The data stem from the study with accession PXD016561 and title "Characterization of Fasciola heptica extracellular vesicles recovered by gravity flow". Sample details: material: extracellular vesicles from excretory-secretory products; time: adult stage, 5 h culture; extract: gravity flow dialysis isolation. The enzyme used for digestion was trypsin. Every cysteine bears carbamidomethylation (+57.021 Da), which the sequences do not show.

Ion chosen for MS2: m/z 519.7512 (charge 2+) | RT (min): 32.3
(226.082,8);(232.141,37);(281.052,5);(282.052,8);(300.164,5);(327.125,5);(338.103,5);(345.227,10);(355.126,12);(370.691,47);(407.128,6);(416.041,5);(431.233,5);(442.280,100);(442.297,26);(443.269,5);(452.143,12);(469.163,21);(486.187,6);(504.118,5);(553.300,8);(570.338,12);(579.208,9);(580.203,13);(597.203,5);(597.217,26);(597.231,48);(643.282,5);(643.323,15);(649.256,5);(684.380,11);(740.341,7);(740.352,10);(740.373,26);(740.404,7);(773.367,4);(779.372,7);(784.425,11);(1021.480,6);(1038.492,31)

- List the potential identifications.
  [-17.0265]-QNENQPIGR
Probability: 0.99

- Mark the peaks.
  232.141,y(2)
345.227,y(3)
442.280,y(4)
570.338,y(5)
684.380,y(6)
226.082,b(2)
355.126,b(3)
469.163,b(4)
597.231,b(5)
338.103,b(3)-NH3
452.143,b(4)-NH3
580.203,b(5)-NH3